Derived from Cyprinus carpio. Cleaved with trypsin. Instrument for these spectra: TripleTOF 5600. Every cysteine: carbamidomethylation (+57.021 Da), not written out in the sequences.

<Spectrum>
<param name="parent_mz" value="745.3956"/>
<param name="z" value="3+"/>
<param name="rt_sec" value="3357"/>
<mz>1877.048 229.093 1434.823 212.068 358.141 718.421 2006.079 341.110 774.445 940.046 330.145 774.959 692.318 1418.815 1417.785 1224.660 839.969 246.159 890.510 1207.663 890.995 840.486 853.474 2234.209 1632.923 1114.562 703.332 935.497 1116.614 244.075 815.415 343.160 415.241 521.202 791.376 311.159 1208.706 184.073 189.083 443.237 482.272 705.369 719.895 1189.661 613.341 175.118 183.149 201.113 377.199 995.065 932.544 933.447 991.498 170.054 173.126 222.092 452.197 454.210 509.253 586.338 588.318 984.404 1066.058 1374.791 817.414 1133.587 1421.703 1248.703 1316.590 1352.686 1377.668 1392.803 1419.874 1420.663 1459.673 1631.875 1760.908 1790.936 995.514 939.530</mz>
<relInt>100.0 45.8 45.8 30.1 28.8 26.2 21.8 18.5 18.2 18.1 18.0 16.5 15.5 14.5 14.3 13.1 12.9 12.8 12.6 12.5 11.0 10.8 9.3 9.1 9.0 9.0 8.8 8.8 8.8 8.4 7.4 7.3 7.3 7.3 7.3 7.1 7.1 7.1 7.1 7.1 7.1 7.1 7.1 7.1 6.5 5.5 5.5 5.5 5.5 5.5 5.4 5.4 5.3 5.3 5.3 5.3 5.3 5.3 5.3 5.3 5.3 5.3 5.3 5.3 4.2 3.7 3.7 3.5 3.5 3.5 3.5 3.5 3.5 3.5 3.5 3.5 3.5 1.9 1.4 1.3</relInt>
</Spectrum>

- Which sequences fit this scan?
  NNEPTMIPIPNRNVVIGEAR - secure

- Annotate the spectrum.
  [(175.118, "y(1)"), (246.159, "y(2)"), (1224.660, "y(11)"), (1434.823, "y(13)"), (774.445, "y(14)^2"), (839.969, "y(15)^2"), (890.510, "y(16)^2"), (1877.048, "y(17)"), (2006.079, "y(18)"), (229.093, "b(2)"), (358.141, "b(3)"), (1377.668, "b(12)"), (1207.663, "y(11)-NH3"), (1417.785, "y(13)-NH3"), (212.068, "b(2)-NH3"), (341.110, "b(3)-NH3"), (330.145, "a(3)")]

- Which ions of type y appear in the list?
  y1, y2, y11, y13, y14, y15, y16, y17 and y18.

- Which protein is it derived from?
  Metalloendopeptidase (A0A8C1IPB2), residues 337 to 356 (shared; other genes: 3).

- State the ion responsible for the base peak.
  m/z: 1877.048 | Ion: y(17) | Description: the last 17 residues (PTMIPIPNRNVVIGEAR), charge 1+

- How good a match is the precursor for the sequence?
  By calculation the m/z is 745.3952, which means an error of +0.6 ppm.